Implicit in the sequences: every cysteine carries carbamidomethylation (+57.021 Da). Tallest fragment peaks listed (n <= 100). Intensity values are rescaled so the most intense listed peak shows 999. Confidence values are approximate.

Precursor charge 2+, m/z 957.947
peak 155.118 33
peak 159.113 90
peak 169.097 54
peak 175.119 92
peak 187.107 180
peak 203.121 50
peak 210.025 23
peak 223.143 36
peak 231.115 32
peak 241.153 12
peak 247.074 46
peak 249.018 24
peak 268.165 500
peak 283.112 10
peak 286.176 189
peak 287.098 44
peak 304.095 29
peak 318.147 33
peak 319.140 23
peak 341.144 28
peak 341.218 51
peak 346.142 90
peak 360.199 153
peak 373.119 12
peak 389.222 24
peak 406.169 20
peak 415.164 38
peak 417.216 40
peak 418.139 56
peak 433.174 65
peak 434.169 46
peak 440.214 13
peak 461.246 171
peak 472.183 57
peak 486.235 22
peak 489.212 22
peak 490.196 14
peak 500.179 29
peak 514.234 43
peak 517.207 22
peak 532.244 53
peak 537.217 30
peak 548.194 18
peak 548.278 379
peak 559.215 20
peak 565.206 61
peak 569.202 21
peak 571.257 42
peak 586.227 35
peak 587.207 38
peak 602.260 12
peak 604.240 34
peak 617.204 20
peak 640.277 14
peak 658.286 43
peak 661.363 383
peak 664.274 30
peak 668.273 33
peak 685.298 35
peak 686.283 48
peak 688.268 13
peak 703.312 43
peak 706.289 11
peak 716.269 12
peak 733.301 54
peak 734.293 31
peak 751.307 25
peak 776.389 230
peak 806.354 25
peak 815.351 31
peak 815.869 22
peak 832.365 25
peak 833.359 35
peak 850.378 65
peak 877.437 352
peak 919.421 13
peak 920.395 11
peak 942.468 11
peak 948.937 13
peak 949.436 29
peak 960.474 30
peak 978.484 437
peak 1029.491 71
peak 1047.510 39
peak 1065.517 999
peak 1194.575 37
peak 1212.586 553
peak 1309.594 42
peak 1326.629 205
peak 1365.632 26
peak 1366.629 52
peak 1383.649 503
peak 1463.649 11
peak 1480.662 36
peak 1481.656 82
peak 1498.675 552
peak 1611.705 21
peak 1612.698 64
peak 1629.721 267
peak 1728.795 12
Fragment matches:
y1+ +R: 175.119
y3+ +GQ: 360.199
y4+ +T: 461.246
y5+ +S: 548.278
y6+ +L: 661.363
y7+ +D: 776.389
y8+ +T: 877.437
y9+ +T: 978.484
y10+ +S: 1065.517
y11+ +F: 1212.586
y12+ +N: 1326.629
y13+ +G: 1383.649
y14+ +D: 1498.675
y15+ +M: 1629.721
y16+ +V: 1728.795
b2+ +VS: 187.107
b3+ +V: 286.176
b4+ +M: 417.216
b5+ +D: 532.244
b7+ +GN: 703.312
b8+ +F: 850.378
y9-H2O+: 960.474
y10-H2O+: 1047.510
y11-H2O+: 1194.575
y12-NH3+: 1309.594
y13-H2O+: 1365.632
y13-NH3+: 1366.629
y14-H2O+: 1480.662
y14-NH3+: 1481.656
y15-H2O+: 1611.705
y15-H2O++: 806.354
b2-H2O+: 169.097
b3-H2O+: 268.165
b5-H2O+: 514.234
b6-H2O+: 571.257
b7-H2O+: 685.298
b7-NH3+: 686.283
b8-H2O+: 832.365
a2+: 159.113
a4+: 389.222
parent-H2O++: 948.937
parent-NH3++: 949.436
internal-VM-CO: 203.121
internal-VM: 231.115
internal-MD: 247.074
internal-DGN: 287.098
internal-MDG: 304.095
internal-SVM: 318.147
internal-GNF: 319.140
internal-VMD: 346.142
internal-GNFS: 406.169
internal-MDGN: 418.139
internal-SVMD: 433.174
internal-DGNF: 434.169
Best candidate: VSVMDGNFSTTDLSTGQR
Estimated probability: 0.99
Mods: none; Matched intensity: 86%; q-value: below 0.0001; Taxon: Pseudomonas aeruginosa; Measured neutral mass: 1913.879 Da; Residues whose order the peaks leave open: V1-S2, G16-Q17

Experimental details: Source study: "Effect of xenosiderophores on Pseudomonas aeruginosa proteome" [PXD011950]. Sample: Pseudomonas aeruginosa PAO1. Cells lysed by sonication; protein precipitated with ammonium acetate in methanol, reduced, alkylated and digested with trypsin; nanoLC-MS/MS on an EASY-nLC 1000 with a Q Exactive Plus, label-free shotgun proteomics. Conditions of this sample: strain: PAO1; material: cell lysate; medium: iron-starvation medium. Enzyme used for proteolysis: trypsin.